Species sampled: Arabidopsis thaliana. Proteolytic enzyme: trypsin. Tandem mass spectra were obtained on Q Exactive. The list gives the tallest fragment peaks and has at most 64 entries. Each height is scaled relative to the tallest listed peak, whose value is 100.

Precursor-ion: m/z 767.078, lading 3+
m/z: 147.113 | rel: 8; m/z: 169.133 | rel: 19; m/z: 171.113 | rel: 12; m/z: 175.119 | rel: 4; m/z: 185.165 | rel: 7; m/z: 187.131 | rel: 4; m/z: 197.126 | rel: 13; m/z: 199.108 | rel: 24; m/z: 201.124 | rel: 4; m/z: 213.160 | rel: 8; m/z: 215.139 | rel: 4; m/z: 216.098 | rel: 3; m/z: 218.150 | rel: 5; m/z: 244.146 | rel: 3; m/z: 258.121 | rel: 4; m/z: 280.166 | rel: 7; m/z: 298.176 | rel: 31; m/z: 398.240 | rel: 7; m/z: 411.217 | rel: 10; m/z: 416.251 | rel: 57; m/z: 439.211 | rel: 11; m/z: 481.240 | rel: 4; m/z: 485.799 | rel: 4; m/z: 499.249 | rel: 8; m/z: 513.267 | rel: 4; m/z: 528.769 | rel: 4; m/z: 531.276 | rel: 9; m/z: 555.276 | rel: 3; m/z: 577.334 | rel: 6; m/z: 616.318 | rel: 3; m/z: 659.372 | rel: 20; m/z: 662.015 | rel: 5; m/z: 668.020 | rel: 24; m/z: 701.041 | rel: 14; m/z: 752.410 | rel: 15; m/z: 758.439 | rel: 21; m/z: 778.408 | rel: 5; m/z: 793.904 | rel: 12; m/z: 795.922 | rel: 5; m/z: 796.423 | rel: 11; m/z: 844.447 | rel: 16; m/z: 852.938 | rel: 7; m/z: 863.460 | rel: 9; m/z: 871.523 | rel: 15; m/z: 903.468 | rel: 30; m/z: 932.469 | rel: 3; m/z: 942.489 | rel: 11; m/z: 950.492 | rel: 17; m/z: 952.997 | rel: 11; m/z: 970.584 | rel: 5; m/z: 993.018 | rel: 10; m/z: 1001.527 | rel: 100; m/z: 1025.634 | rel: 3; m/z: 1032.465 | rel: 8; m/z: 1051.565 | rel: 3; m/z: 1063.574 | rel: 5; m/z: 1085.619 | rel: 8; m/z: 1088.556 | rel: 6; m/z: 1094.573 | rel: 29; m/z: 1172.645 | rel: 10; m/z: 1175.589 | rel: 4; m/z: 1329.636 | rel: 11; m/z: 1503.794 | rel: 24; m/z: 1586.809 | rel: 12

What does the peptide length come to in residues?
Length: 22 residues.

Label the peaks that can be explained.
147.113 → y1
218.150 → y2
416.251 → y4
531.276 → y5
659.372 → y6
758.439 → y7
871.523 → y8
970.584 → y9
485.799 → y9(2+)
1085.619 → y10
1172.645 → y11
1503.794 → y14
752.410 → y14(2+)
795.922 → y15(2+)
852.938 → y16(2+)
903.468 → y17(2+)
952.997 → y18(2+)
1001.527 → y19(2+)
668.020 → y19(3+)
701.041 → y20(3+)
199.108 → b2
298.176 → b3
796.423 → b8
1329.636 → b13
942.489 → b18(2+)
201.124 → y2-NH3
398.240 → y4-H2O
513.267 → y5-H2O
993.018 → y19-NH3(2+)
280.166 → b3-H2O
577.334 → b6-H2O
778.408 → b8-H2O
171.113 → a2
169.133 → PV-CO internal
185.165 → VL-CO internal
197.126 → PV internal
213.160 → VL internal
216.098 → TN internal
499.249 → PVTNS internal

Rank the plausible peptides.
TPVPVTNSPYASDVLVKDPTAK
Chance of being right: 0.99